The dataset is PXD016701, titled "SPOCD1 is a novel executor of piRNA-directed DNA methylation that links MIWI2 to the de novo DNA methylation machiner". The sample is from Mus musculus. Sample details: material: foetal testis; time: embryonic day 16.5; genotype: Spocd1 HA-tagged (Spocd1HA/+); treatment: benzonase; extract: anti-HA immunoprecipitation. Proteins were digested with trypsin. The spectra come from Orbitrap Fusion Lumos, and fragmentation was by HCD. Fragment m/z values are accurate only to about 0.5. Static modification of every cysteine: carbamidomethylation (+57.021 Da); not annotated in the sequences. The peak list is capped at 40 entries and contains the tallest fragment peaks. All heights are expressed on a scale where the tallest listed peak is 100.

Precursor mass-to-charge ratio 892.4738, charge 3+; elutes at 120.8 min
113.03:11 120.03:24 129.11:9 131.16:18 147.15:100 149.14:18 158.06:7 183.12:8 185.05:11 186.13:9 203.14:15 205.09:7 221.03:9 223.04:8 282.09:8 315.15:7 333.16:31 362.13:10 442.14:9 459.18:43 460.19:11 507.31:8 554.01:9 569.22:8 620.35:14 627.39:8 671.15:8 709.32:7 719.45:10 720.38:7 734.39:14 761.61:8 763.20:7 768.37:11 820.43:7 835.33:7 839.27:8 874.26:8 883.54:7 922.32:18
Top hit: NAFPLGAPALVTSQATTLSTFQPTNK (99%)
Formula: C120H191N31O38
Monoisotopic mass: 2674.3966 Da
Precursor mass error: +1.1 ppm
Intensity explained: 64%
Protein match: Ankyrin repeat and KH domain containing 1 (Ankhd1, E9PUR0)
Species: Mus musculus
Neutral mass: 2674.400 Da
Order taken from the database: N1-F3, P4-P8, L10-S13, Q14-L18, F21-Q22
Peaks accounted for: 147.15 is y1, 131.16 is y2++, 362.13 is y3, 459.18 is y4, 734.39 is y6, 835.33 is y7, 922.32 is y8, 333.16 is b3, 768.37 is b8, 839.27 is b9, 620.35 is b13++, 129.11 is y1-H2O, 442.14 is y4-NH3, 315.15 is b3-H2O, 761.61 is b16-H2O++, 158.06 is a2, 120.03 is imm. F, 460.19 is y4 iso1